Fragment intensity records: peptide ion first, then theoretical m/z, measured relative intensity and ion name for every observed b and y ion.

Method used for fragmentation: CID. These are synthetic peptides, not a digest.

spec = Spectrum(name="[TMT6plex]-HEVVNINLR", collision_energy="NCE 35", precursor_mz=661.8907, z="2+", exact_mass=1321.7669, mzs=np.array([258.169, 288.203, 315.190, 347.708, 364.724, 367.229, 402.246, 404.729, 461.271, 496.272, 515.330, 518.293, 574.835, 595.340, 629.373, 694.409, 728.441, 808.451, 827.510, 921.536, 956.552, 1035.578, 1148.662]), intensities=np.array([10, 60, 20, 30, 10, 529, 120, 220, 100, 839, 100, 350, 210, 509, 509, 260, 470, 160, 999, 320, 879, 210, 280]), ann=["y4(2+)", "y2", "y5(2+)", "b4(2+)", "y6(2+)", "b1", "y3", "b5(2+)", "b6(2+)", "b2", "y4", "b7(2+)", "b8(2+)", "b3", "y5", "b4", "y6", "b5", "y7", "b6", "y8", "b7", "b8"])

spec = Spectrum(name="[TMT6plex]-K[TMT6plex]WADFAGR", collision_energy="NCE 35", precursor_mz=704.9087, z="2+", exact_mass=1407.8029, mzs=np.array([303.178, 450.246, 480.289, 553.824, 565.273, 587.428, 589.342, 617.853, 636.310, 773.507, 822.389, 844.545, 959.571, 1106.640, 1177.677, 1234.698]), intensities=np.array([10, 849, 220, 70, 30, 110, 90, 90, 30, 40, 110, 40, 999, 20, 20, 70]), ann=["y3", "y4", "b4(2+)", "b5(2+)", "y5", "b1", "b6(2+)", "b7(2+)", "y6", "b2", "y7", "b3", "b4", "b5", "b6", "b7"])

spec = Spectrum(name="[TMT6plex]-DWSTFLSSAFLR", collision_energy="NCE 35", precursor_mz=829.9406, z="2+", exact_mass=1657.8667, mzs=np.array([288.203, 345.197, 397.232, 435.271, 506.309, 521.290, 531.276, 564.806, 593.341, 618.308, 657.846, 680.373, 719.356, 793.457, 866.425, 940.525, 979.509, 1041.573, 1066.541, 1128.605, 1153.573, 1224.610, 1314.684, 1371.678, 1484.762]), intensities=np.array([60, 999, 40, 70, 150, 30, 340, 10, 140, 380, 90, 440, 410, 649, 789, 529, 519, 549, 230, 749, 90, 180, 979, 400, 170]), ann=["y2", "b1", "y7(2+)", "y3", "y4", "y9(2+)", "b2", "y10(2+)", "y5", "b3", "y11(2+)", "y6", "b4", "y7", "b5", "y8", "b6", "y9", "b7", "y10", "b8", "b9", "y11", "b10", "b11"])

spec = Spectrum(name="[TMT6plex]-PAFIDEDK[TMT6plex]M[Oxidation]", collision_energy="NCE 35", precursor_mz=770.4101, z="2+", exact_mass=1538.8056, mzs=np.array([398.260, 523.311, 545.328, 571.784, 607.302, 638.338, 658.413, 687.887, 773.440, 882.408, 902.482, 995.492, 1017.509, 1142.560, 1213.597]), intensities=np.array([160, 420, 310, 20, 30, 60, 210, 500, 190, 130, 120, 100, 999, 80, 30]), ann=["b2", "y2", "b3", "y7(2+)", "y8(2+)", "y3", "b4", "b8(2+)", "b5", "y5", "b6", "y6", "b7", "y7", "y8"])

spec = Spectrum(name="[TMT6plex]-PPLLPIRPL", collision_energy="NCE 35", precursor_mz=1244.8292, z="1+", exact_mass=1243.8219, mzs=np.array([424.276, 537.360, 595.393, 650.444, 708.477, 747.497, 860.581, 918.614, 1016.682, 1113.735]), intensities=np.array([10, 340, 60, 999, 100, 30, 160, 20, 380, 679]), ann=["b2", "b3", "y5", "b4", "y6", "b5", "b6", "y8", "b7", "b8"])

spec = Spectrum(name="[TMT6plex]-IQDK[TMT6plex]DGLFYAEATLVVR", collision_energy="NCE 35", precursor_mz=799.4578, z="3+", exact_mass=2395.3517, mzs=np.array([274.187, 329.716, 343.254, 373.256, 471.313, 472.302, 486.340, 511.287, 529.816, 558.327, 584.822, 586.340, 587.388, 614.869, 641.364, 658.425, 669.874, 688.403, 727.388, 769.935, 787.467, 805.453, 858.504, 869.974, 906.017, 943.598, 956.017, 963.530, 1012.559, 1021.568, 1027.560, 1058.625, 1062.093, 1111.627, 1115.646, 1168.636, 1281.720, 1338.742, 1453.769]), intensities=np.array([20, 20, 100, 20, 60, 70, 30, 20, 999, 120, 20, 480, 170, 340, 40, 170, 60, 380, 40, 330, 350, 90, 170, 270, 539, 30, 150, 80, 110, 160, 200, 40, 110, 210, 20, 140, 20, 390, 40]), ann=["y2", "y6(2+)", "b1", "y3", "b2", "b4(2+)", "y4", "y9(2+)", "b5(2+)", "b6(2+)", "y10(2+)", "b3", "y5", "b7(2+)", "y11(2+)", "y6", "y12(2+)", "b8(2+)", "y13(2+)", "b9(2+)", "y7", "b10(2+)", "y8", "b11(2+)", "y14(2+)", "b4", "b13(2+)", "y15(2+)", "b14(2+)", "y9", "y16(2+)", "b5", "b15(2+)", "b16(2+)", "b6", "y10", "y11", "y12", "y13"])

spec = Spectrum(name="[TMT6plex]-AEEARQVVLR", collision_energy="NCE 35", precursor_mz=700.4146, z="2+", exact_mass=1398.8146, mzs=np.array([288.203, 301.207, 385.753, 387.271, 393.719, 421.272, 430.250, 457.748, 485.793, 486.340, 507.283, 550.315, 556.817, 559.292, 613.359, 614.398, 630.330, 770.500, 786.431, 841.537, 914.489, 970.579, 1013.558, 1099.622, 1112.626, 1225.710]), intensities=np.array([80, 210, 999, 90, 110, 240, 579, 110, 250, 240, 180, 70, 470, 919, 879, 589, 190, 60, 200, 549, 60, 230, 80, 30, 270, 909]), ann=["y2", "b1", "y6(2+)", "y3", "b5(2+)", "y7(2+)", "b2", "b6(2+)", "y8(2+)", "y4", "b7(2+)", "y9(2+)", "b8(2+)", "b3", "b9(2+)", "y5", "b4", "y6", "b5", "y7", "b6", "y8", "b7", "y9", "b8", "b9"])

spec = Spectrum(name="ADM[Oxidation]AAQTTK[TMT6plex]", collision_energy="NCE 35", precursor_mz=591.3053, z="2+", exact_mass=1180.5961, mzs=np.array([334.107, 376.276, 405.144, 476.181, 477.323, 498.273, 555.787, 578.371, 604.240, 705.287, 706.430, 777.467, 806.335, 848.504]), intensities=np.array([111, 999, 166, 555, 777, 166, 166, 777, 278, 222, 888, 278, 222, 111]), ann=["b3", "y1", "b4", "b5", "y2", "y7(2+)", "y8(2+)", "y3", "b6", "b7", "y4", "y5", "b8", "y6"])

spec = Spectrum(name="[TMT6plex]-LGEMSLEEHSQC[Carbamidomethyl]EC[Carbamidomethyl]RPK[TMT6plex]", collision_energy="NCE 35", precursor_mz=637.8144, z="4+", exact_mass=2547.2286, mzs=np.array([237.168, 306.839, 315.218, 343.254, 376.276, 395.234, 400.276, 459.755, 473.328, 477.566, 520.580, 529.318, 539.770, 563.594, 601.289, 603.800, 628.313, 629.430, 630.300, 647.316, 660.359, 671.829, 673.980, 692.643, 715.845, 716.994, 724.994, 735.858, 747.391, 780.366, 789.460, 815.874, 844.888, 860.475, 880.395, 901.430, 918.503, 960.410, 989.518, 1010.466, 1038.461, 1078.533, 1103.498, 1118.560]), intensities=np.array([10, 10, 20, 50, 230, 539, 40, 60, 330, 440, 180, 240, 200, 70, 230, 450, 639, 430, 230, 999, 220, 160, 230, 120, 989, 130, 120, 270, 430, 490, 70, 110, 380, 230, 250, 80, 20, 50, 360, 20, 10, 20, 10, 360]), ann=["y2(2+)", "y5(3+)", "y3(2+)", "b1", "y1", "y4(2+)", "b2", "y5(2+)", "y2", "y9(3+)", "y10(3+)", "b3", "y6(2+)", "y11(3+)", "y12(3+)", "y7(2+)", "b9(2+)", "y3", "y13(3+)", "y8(2+)", "b4", "b10(2+)", "y14(3+)", "b15(3+)", "y9(2+)", "y15(3+)", "b16(3+)", "b11(2+)", "b5", "y10(2+)", "y4", "b12(2+)", "y11(2+)", "b6", "b13(2+)", "y12(2+)", "y5", "b14(2+)", "b7", "y14(2+)", "b15(2+)", "y6", "y16(2+)", "b8"])

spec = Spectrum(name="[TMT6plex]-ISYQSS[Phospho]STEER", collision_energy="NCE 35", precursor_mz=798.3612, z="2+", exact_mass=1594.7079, mzs=np.array([304.162, 343.254, 394.645, 430.286, 433.204, 438.161, 502.190, 534.252, 593.350, 621.284, 627.238, 721.408, 788.282, 808.440, 875.314, 1003.373, 1062.471, 1163.518, 1166.436, 1253.468, 1292.561, 1421.604]), intensities=np.array([659, 340, 30, 170, 80, 20, 40, 140, 210, 999, 50, 709, 40, 160, 110, 10, 40, 30, 90, 370, 210, 180]), ann=["y2", "b1", "y6(2+)", "b2", "y3", "y7(2+)", "y8(2+)", "y4", "b3", "y5", "y10(2+)", "b4", "y6", "b5", "y7", "y8", "b7", "b8", "y9", "y10", "b9", "b10"])

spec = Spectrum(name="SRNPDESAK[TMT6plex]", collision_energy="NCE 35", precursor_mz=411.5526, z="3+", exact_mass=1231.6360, mzs=np.array([224.160, 244.140, 267.676, 285.635, 332.197, 350.156, 358.183, 376.276, 389.711, 393.672, 429.191, 438.237, 447.313, 495.259, 534.345, 570.263, 663.387, 699.306, 786.338]), intensities=np.array([100, 10, 180, 80, 70, 250, 50, 999, 30, 280, 539, 10, 340, 40, 160, 90, 20, 120, 30]), ann=["y2(2+)", "b2", "y3(2+)", "b5(2+)", "y4(2+)", "b6(2+)", "b3", "y1", "y5(2+)", "b7(2+)", "b8(2+)", "y6(2+)", "y2", "y7(2+)", "y3", "b5", "y4", "b6", "b7"])

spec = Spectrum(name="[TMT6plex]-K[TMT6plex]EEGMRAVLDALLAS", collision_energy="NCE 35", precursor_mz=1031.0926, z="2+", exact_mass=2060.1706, mzs=np.array([587.428, 630.860, 673.361, 680.395, 716.471, 736.937, 737.882, 794.450, 829.969, 845.513, 872.509, 886.511, 943.053, 978.571, 1216.672, 1345.714, 1474.757, 1587.893]), intensities=np.array([40, 10, 10, 40, 70, 40, 30, 999, 230, 70, 100, 420, 500, 529, 60, 20, 10, 10]), ann=["b1", "b7(2+)", "y13(2+)", "b8(2+)", "b2", "b9(2+)", "y14(2+)", "b10(2+)", "b11(2+)", "b3", "y9", "b12(2+)", "b13(2+)", "b14(2+)", "y12", "y13", "y14", "b10"])

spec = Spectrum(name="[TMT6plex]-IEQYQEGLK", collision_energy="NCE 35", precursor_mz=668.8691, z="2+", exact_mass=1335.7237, mzs=np.array([260.197, 317.218, 343.254, 433.224, 446.261, 472.297, 497.746, 574.320, 600.355, 737.383, 763.419, 865.441, 891.477, 994.484, 1020.520, 1077.541, 1190.625]), intensities=np.array([32, 290, 129, 97, 193, 258, 64, 97, 999, 97, 419, 97, 419, 161, 483, 483, 419]), ann=["y2", "y3", "b1", "y7(2+)", "y4", "b2", "y8(2+)", "y5", "b3", "y6", "b4", "y7", "b5", "y8", "b6", "b7", "b8"])